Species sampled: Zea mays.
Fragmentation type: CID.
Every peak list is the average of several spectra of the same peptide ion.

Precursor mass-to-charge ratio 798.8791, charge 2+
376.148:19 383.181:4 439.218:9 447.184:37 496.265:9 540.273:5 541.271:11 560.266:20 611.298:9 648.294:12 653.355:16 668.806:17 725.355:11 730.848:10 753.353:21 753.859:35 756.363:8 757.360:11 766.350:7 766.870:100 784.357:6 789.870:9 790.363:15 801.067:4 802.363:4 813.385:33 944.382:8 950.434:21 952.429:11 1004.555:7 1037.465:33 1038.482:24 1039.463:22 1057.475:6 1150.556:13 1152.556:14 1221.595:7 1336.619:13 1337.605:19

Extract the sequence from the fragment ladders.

Precursor record: m/z 798.8791 | charge 2+ | neutral mass 1595.744 Da.

The y ions, taken from the C-terminus, build up from water plus a proton (19.018):
y 439.218: +420.200 = an unread stretch
y 540.273: +101.055 = T
y 653.355: +113.082 = L/I
y 813.385: +160.030 = possibly C + G
y 950.434: +137.049 = H
y 1037.465: +87.031 = S
y 1150.556: +113.091 = L/I
y 1221.595: +71.039 = A
y 1336.619: +115.024 = D
Whole peptide (MH+) minus the last y ion: 260.13 = possibly L/I + M(+15.99), or P + Y

The b series goes from the N-terminus, and its starting value is a proton (1.007):
b 376.148: +375.141 = an unread stretch
b 447.184: +71.036 = A
b 560.266: +113.082 = L/I
b 784.357: +224.091 = possibly H + S
b 944.382: +160.025 = possibly C + G
b 1057.475: +113.093 = L/I

These steps get as far as {260.13}DALSH{160.025}LT{420.200}, leaving the gaps open. Mass does not tell L from I, so L stands for either.

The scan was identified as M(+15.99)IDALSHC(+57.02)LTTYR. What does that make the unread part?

M(+15.99)I accounts for the 260.13 gap (calc. 260.119).
C(+57.02) accounts for the 160.025 gap (calc. 160.031).
TYR accounts for the 420.200 gap (calc. 420.212).
Its calculated mass is 1595.744 Da, and the precursor gives 1595.744.

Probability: 99%
Peak identities: 376.148 [b3], 383.181 [b4-CH4SO], 439.218 [y3], 447.184 [b4], 496.265 [b5-CH4SO], 540.273 [y4], 560.266 [b5], 611.298 [y10++], 653.355 [y5], 668.806 [y11++], 725.355 [y12++], 756.363 [a7], 766.350 [b7-H2O], 766.870 [parent-CH4SO++], 784.357 [b7], 789.870 [parent-H2O++], 790.363 [parent-NH3++], 813.385 [y6], 944.382 [b8], 950.434 [y7], 1037.465 [y8], 1038.482 [y8 isotope], 1039.463 [b9-H2O], 1057.475 [b9], 1150.556 [y9], 1221.595 [y10], 1336.619 [y11], 1337.605 [y11 isotope]